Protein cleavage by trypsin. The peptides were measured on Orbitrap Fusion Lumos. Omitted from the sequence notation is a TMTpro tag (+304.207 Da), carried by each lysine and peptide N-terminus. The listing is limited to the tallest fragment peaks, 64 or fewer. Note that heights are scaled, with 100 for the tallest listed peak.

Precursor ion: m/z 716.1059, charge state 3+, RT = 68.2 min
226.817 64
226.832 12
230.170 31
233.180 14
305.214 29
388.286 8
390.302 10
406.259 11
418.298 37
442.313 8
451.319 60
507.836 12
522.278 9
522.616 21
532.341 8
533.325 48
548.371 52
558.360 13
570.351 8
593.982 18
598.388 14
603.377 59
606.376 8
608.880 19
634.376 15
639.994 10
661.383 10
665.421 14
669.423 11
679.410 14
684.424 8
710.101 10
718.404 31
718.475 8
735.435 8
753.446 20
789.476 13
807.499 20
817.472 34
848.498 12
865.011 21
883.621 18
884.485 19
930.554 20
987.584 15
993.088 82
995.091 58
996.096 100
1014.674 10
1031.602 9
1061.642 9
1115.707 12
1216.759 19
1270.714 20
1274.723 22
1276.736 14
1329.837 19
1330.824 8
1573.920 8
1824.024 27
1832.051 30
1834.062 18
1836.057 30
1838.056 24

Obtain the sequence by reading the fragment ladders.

From precursor m/z 716.1059 and charge 3+, the neutral mass comes to 2145.296 Da.

y series, C-terminal residue first, counted from water plus a proton (19.018):
y1 451.319: +432.301 = K(+304.21)
y2 883.621: +432.302 = K(+304.21)
y4 1115.707: +232.086 = possibly M + T
y5 1216.759: +101.052 = T
y6 1329.837: +113.078 = L/I
Whole peptide (MH+) minus the last y ion: 816.47 = residues not identified by this step

b series, N-terminal residue first, counted from a proton (1.007):
b1 418.298: +417.291 = L/I with the terminal +304.21
b2 533.325: +115.027 = D
b3 661.383: +128.058 = Q
b4 718.404: +57.021 = G
b5 817.472: +99.068 = V
b6 930.554: +113.082 = L/I
b7 1031.602: +101.048 = T

Result: LDQGVLT[gap 232.086]KK, incomplete where a mass is shown. Mass does not tell L from I, so L stands for either.

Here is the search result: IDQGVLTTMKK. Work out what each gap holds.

232.086: TM, 232.088 by calculation
Whole peptide: calculated 2145.301 Da, measured 2145.296.

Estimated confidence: 99%
Marked peaks:
451.32  y1+
533.33  b2+
418.30  b1+
817.47  b5+
718.40  b4+
305.21  tag ion
865.01  y10++
930.55  b6+
807.50  y9++
1329.84  y6+
1216.76  y5+
608.88  y5++
883.62  y2+
665.42  y6++
789.48  a5+
558.36  y4++
848.50  b10++
507.84  y3++
1115.71  y4+
390.30  a1+
710.10  precursor-H2O+++
661.38  b3+
1031.60  b7+
442.31  y2++